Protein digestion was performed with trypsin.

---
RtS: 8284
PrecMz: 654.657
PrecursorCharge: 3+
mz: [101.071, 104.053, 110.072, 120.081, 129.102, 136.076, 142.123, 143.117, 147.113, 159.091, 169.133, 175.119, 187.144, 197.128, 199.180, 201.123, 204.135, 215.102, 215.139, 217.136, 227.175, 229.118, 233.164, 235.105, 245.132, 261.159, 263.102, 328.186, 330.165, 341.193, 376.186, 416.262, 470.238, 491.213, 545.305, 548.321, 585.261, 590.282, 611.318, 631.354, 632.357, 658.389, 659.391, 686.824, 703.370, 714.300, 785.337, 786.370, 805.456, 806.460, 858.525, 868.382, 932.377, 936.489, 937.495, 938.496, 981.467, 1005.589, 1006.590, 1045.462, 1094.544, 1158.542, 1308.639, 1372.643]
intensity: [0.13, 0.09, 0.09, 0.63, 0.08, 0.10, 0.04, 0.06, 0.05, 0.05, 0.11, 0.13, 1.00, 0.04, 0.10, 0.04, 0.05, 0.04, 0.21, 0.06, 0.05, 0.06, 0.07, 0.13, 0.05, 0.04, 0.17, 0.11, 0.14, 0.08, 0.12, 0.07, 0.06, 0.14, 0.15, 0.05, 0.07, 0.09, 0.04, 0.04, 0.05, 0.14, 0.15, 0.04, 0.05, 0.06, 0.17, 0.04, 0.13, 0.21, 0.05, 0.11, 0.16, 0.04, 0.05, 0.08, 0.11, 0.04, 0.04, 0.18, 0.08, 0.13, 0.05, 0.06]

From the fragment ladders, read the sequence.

With a charge of 3+, the precursor at m/z 654.657 amounts to 1960.949 Da as a neutral molecule.

y series, read from the C-terminus, starting from water plus a proton (19.018):
y1 147.113: +128.095 = K
y2 204.135: +57.022 = G
y3 341.193: +137.058 = H
y4 470.238: +129.045 = E
y5 585.261: +115.023 = D
y6 714.300: +129.039 = E
y7 785.337: +71.037 = A
y8 932.377: +147.040 = M(+15.99)
y9 1045.462: +113.085 = L/I
y10 1158.542: +113.080 = L/I
y12 1372.643: +214.101 = a gap consistent with D + V
What remains between the final y ion and the whole peptide (MH+)? 589.31 = a stretch that the mass alone does not identify

The b-ion series, read from the N-terminus, with a start of 1.007 (one proton):
b2 215.139: +214.132 = a gap consistent with L/I + T
b3 330.165: +115.026 = D

The complement of y 1372.643 lies 260.16 from b 330.165: a gap consistent with F + L/I

Sequence with mass gaps: [214.132 Da]D[260.16 Da][214.101 Da]LLM[Oxidation]AEDEHGK. Any L could be I.

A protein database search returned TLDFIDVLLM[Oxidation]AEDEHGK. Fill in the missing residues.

TL weighs 214.132, for the gap of 214.132.
FI weighs 260.152, for the gap of 260.16.
DV weighs 214.095, for the gap of 214.101.
Its calculated mass is 1960.945 Da, and the precursor gives 1960.949.

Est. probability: 99%
Fragment annotation: a2 at 187.144; immonium F at 120.081; b2 at 215.139; y9 at 1045.462; int. DF at 263.102; y7 at 785.337; y8 at 932.377; int. DFID at 491.213; b3 at 330.165; int. DF-CO at 235.105; y10 at 1158.542; int. LDF at 376.186; y8-CH4SO at 868.382; y9-CH4SO at 981.467; int. IDV at 328.186; immonium H at 110.072; immonium M at 104.053; y3 at 341.193; y10-CH4SO at 1094.544; y1-H2O at 129.102; int. FI-CO at 233.164; y5 at 585.261; int. LD at 229.118; y12 at 1372.643; y4 at 470.238; y6 at 714.300; y2 at 204.135; y1 at 147.113; y12-CH4SO at 1308.639; int. FI at 261.159; int. DV at 215.102; int. LD-CO at 201.123; y12 2+ at 686.824; b2-H2O at 197.128
Likely co-fragmented peptide: LIPHTVLTFMFLEQLR [z=3] - y1 at 175.119; b2 at 227.175; y3 at 416.262; y4 at 545.305; y5 at 658.389; y6 at 805.456